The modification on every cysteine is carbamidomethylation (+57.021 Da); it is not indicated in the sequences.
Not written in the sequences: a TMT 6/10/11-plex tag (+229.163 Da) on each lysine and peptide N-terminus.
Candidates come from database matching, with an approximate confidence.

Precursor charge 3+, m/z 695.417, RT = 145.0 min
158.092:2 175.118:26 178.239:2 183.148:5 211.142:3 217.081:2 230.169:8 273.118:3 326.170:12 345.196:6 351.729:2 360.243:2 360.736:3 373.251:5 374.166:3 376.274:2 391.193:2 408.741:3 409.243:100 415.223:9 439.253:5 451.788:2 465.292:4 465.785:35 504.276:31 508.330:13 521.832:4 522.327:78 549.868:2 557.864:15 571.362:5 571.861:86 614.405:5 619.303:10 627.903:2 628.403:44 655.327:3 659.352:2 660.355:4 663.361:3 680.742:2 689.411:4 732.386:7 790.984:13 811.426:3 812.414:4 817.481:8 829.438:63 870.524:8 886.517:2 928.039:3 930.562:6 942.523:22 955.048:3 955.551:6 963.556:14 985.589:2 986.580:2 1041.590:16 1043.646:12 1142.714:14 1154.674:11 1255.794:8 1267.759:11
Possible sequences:
1. DKDILVLPLDLTDR 99%
Modifications: only the fixed ones
Elemental formula: C88[13C]8H164N20[15N]2O28
Explained intensity: 86%
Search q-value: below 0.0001
Protein: Dehydrogenase/reductase 7 (DHRS7, A0ABI7ZCS0)
Protein's organism: Felis catus
Observed mass: 2083.229 Da
Fragment assignments: {"y1": 175.118, "y3": 391.193, "y4": 504.276, "y5": 619.303, "y6": 732.386, "y7": 829.438, "y7^2+": 415.223, "y8": 942.523, "y9": 1041.590, "y10": 1154.674, "y11": 1267.759, "y13^2+": 870.524, "b1": 345.196, "b2^2+": 351.729, "b3": 817.481, "b3^2+": 409.243, "b4": 930.562, "b4^2+": 465.785, "b5": 1043.646, "b5^2+": 522.327, "b6": 1142.714, "b6^2+": 571.861, "b7": 1255.794, "b7^2+": 628.403, "b10^2+": 790.984, "y1-NH3": 158.092, "y2-NH3": 273.118, "y3-NH3": 374.166, "y7-H2O": 811.426, "y7-NH3": 812.414, "prec-H2O^3+": 689.411, "int LP-CO": 183.148, "int LP": 211.142, "int TD": 217.081, "int PLD": 326.170, "int LPLD": 439.253, "int PLDLTD": 655.327, "tag ion": 230.169}

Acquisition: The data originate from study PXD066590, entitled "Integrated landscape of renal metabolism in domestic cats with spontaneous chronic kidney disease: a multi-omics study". The sample material stems from Felis catus. Recorded for this sample: material: kidney cortex. The proteins underwent trypsin digestion. Which instrument? Orbitrap Fusion Lumos.